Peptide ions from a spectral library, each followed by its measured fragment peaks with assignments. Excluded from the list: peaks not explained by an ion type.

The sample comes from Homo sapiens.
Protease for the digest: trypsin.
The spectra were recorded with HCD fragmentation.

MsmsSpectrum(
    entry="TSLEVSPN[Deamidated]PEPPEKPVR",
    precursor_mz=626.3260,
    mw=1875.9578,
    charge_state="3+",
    msms=[
    (411.7434, 100, "y_7++"),
    (822.4791, 94, "y_7"),
    (524.7913, 75, "y_9++"),
    (674.3476, 73, "y_12++"),
    (630.8314, 59, "y_11++"),
    (1048.5746, 40, "y_9"),
    (284.1592, 31, "b_3-H2O"),
    (243.1330, 24, "internal LE"),
    (723.8820, 24, "y_13++"),
    (431.2115, 21, "b_4"),
    (788.4024, 18, "y_14++"),
    (189.0863, 17, "b_2"),
    (213.0862, 17, "internal PN[Deamidated]"),
    (227.1015, 17, "internal PE"),
    (725.4282, 14, "y_6"),
    (582.3042, 14, "y_10++"),
    (161.0914, 12, "a_2"),
    (499.3331, 12, "y_4"),
    (300.1172, 12, "internal SPN[Deamidated]"),
    (439.1791, 11, "internal PN[Deamidated]PE"),
    (201.1228, 10, "internal SL"),
    (215.1382, 10, "internal LE-CO"),
    (371.2384, 9, "y_3"),
    (185.0911, 9, "internal SP"),
    (844.9475, 8, "y_15++"),
    (302.1688, 8, "b_3"),
    (330.1647, 8, "internal SLE"),
    (363.2168, 7, "y_6++"),
    (413.2008, 6, "b_4-H2O"),
    (342.2027, 6, "internal LEV"),
    (173.1280, 6, "internal SL-CO"),
    (1163.6008, 6, "y_10"),
    (403.2172, 6, "a_4"),
    (530.2796, 6, "b_5"),
    (951.5228, 6, "y_8")
]
)
How sure: very high

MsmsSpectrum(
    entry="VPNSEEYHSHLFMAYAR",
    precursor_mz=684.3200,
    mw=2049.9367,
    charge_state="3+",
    msms=[
    (758.3658, 100, "y_6"),
    (927.9155, 76, "y_15++"),
    (870.8940, 69, "y_14++"),
    (110.0717, 65, "Imm-H"),
    (871.4497, 64, "y_7"),
    (1095.5409, 58, "y_9"),
    (175.1191, 54, "y_1"),
    (136.0758, 53, "Imm-Y"),
    (212.1031, 48, "internal PN"),
    (1008.5082, 39, "y_8"),
    (611.2969, 38, "y_5"),
    (651.2968, 37, "y_16+++"),
    (919.4056, 32, "y_15-NH3++"),
    (120.0811, 28, "Imm-F"),
    (976.4406, 27, "y_16++"),
    (698.3350, 26, "y_11++"),
    (169.1337, 23, "a_2"),
    (762.8564, 21, "y_12++"),
    (1232.5997, 19, "y_10"),
    (480.2565, 19, "y_4"),
    (861.8895, 18, "y_14-H2O++"),
    (616.8033, 18, "y_10++"),
    (918.9100, 18, "y_15-H2O++"),
    (827.3771, 15, "y_13++"),
    (197.1285, 14, "b_2"),
    (225.0983, 14, "internal HS")
]
)
How sure: very high